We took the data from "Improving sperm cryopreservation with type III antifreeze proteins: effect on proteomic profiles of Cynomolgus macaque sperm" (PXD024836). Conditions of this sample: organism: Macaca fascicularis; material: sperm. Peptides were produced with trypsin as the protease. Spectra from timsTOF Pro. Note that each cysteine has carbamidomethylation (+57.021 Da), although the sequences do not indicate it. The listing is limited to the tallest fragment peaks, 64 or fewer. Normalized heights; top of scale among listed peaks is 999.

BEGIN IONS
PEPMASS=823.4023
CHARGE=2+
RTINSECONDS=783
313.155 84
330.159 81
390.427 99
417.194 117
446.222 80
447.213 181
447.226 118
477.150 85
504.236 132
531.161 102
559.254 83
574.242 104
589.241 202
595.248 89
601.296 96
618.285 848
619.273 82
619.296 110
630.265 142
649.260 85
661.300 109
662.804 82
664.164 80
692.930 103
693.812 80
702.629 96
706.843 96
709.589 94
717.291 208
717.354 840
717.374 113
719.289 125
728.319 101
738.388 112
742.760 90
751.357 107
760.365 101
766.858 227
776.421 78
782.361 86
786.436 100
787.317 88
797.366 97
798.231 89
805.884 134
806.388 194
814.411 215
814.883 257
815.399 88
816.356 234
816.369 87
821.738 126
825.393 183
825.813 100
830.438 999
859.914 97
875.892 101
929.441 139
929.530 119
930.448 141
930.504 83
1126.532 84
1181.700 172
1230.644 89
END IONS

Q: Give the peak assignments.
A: 330.159 [b3+]; 417.194 [b4+]; 447.226 [y4+]; 589.241 [b6+]; 618.285 [y6+]; 717.291 [b7+]; 717.374 [y7+]; 766.858 [y15++]; 814.411 [p-H2O++]; 814.883 [p-NH3++]; 816.369 [b8+]; 830.438 [y8+]; 929.441 [b9+]; 929.530 [y9+]; 930.448 [b9+ isotope]

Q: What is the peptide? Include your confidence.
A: ITDSGDQVIVNGSQGR (confidence 99%)

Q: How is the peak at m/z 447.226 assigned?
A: The peak at m/z 447.226 is the ion y4+, which here means the last 4 residues (SQGR), charge 1+.

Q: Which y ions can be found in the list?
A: y4, y6, y7, y8, y9 and y15.

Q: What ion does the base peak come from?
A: At m/z 830.438: y8+, corresponding to the last 8 residues (IVNGSQGR), charge 1+.